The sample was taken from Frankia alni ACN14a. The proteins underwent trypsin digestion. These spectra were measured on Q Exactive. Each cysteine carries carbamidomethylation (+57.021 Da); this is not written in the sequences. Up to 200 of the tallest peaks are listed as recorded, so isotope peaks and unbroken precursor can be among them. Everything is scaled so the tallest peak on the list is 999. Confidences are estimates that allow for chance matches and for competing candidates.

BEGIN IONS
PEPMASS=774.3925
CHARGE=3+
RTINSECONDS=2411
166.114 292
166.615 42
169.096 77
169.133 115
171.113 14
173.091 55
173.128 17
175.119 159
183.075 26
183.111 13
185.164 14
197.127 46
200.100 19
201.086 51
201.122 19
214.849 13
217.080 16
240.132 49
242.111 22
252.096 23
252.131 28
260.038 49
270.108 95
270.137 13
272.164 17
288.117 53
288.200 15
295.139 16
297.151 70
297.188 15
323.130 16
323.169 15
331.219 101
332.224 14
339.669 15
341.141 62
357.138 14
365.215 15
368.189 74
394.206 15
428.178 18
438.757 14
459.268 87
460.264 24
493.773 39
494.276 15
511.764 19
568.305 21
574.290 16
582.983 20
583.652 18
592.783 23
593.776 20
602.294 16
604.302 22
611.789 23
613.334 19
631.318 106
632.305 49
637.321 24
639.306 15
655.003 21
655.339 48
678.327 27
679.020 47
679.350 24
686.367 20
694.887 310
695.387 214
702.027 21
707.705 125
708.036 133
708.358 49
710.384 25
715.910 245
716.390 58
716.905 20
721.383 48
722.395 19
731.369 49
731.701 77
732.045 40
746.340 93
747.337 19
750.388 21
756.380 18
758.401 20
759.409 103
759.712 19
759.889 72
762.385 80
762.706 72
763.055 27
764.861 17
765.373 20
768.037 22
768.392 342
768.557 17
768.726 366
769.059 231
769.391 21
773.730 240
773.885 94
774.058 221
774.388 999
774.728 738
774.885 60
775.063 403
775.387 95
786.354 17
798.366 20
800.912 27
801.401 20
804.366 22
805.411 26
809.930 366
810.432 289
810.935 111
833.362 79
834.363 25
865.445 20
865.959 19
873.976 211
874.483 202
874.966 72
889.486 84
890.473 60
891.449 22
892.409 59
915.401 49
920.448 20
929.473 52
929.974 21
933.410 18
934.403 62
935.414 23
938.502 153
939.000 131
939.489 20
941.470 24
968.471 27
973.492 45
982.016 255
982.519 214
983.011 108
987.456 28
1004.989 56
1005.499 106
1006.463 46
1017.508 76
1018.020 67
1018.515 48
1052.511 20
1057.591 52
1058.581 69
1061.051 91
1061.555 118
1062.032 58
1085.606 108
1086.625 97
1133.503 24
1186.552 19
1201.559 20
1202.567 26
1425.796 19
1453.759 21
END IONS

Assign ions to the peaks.
y1 +R at 175.12; y2 +R at 331.22; y2^2+ at 166.11; y9^2+ at 511.76; y10^2+ +L at 568.31; y13^2+ +PGV at 694.89; y14^2+ +E at 759.41; y15^2+ +T at 809.93; y16^2+ +K at 873.98; y17^2+ +E at 938.50; y18^2+ +S at 982.02; y20^2+ +SA at 1061.05; y20^3+ at 707.71; b2 +EA at 201.09; b3 +S at 288.12; b8 at 804.37; b9 +E at 933.41; b12 +PGV at 1186.55; b12^2+ at 593.78; y8-18 at 891.45; y8-17 at 892.41; y9-17 at 1005.50; y13-17^2+ at 686.37; y14-18^2+ at 750.39; y15-18^2+ at 800.91; y15-17^2+ at 801.40; y18-17^2+ at 973.49; b2-18 at 183.08; b3-18 at 270.11; b4-18 at 341.14; b5-18 at 428.18; b8-18 at 786.35; b9-18 at 915.40; b19-18^2+ at 929.47; b20-17^2+ at 987.46; a2 at 173.09; precursor-18^3+ at 768.39; int. LG at 171.11; int. SE at 217.08; y2^2+ iso1 at 166.62; y2 iso1 at 332.22; y13^2+ iso1 at 695.39; y20^3+ iso1 at 708.04; precursor-18^3+ iso1 at 768.73; precursor-18^3+ iso2 at 769.06; precursor-18^3+ iso3 at 769.39; y15^2+ iso1 at 810.43; y15^2+ iso2 at 810.94; y16^2+ iso1 at 874.48; b19-18^2+ iso1 at 929.97; y17^2+ iso1 at 939.00; y18^2+ iso1 at 982.52; y20^2+ iso1 at 1061.56

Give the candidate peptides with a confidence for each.
- EASASEKTEPGVLLGTFSADRR (prob. 0.99)